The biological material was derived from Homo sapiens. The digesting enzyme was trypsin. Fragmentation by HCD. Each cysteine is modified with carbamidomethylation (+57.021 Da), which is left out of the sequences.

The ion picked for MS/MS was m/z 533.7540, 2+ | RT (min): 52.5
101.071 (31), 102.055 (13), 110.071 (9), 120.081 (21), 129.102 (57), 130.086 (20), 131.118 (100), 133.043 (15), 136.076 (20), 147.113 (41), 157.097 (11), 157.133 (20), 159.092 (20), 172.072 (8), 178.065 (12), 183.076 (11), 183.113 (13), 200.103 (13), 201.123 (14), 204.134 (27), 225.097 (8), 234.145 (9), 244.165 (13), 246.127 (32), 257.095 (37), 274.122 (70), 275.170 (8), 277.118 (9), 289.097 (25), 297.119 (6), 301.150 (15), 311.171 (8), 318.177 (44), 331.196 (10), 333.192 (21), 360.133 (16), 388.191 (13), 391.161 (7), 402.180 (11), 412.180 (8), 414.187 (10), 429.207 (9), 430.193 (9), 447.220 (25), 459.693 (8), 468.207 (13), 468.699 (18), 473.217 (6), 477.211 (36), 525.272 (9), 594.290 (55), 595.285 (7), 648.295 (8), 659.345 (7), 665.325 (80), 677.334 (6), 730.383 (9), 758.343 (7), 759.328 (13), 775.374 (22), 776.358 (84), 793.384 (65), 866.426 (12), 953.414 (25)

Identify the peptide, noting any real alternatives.
LCQAFENGK 99%

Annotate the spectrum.
| m/z | ion |
|---|---|
| 101.071 | Q immonium |
| 102.055 | E immonium |
| 120.081 | F immonium |
| 129.102 | y(1)-H2O |
| 130.086 | y(1)-NH3 |
| 133.043 | C(cam) immonium |
| 147.113 | y(1) |
| 172.072 | internal NG |
| 200.103 | internal QA |
| 204.134 | y(2) |
| 246.127 | a(2) |
| 274.122 | b(2) |
| 277.118 | internal FE |
| 289.097 | internal CQ |
| 301.150 | y(3)-NH3 |
| 318.177 | y(3) |
| 360.133 | internal CQA |
| 388.191 | y(7)-H2O 2+ |
| 391.161 | internal FEN |
| 402.180 | b(3) |
| 429.207 | y(4)-H2O |
| 430.193 | y(4)-NH3 |
| 447.220 | y(4) |
| 468.207 | y(8)-H2O 2+ |
| 468.699 | y(8)-NH3 2+ |
| 473.217 | b(4) |
| 477.211 | y(8) 2+ |
| 594.290 | y(5) |
| 648.295 | y(6)-NH3 |
| 665.325 | y(6) |
| 775.374 | y(7)-H2O |
| 776.358 | y(7)-NH3 |
| 793.384 | y(7) |
| 953.414 | y(8) |

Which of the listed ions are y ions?
y1, y2, y3, y4, y5, y6, y7 and y8.

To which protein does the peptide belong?
Rho GTPase-activating protein 45 (ARHGAP45, Q92619), residues 808 to 816.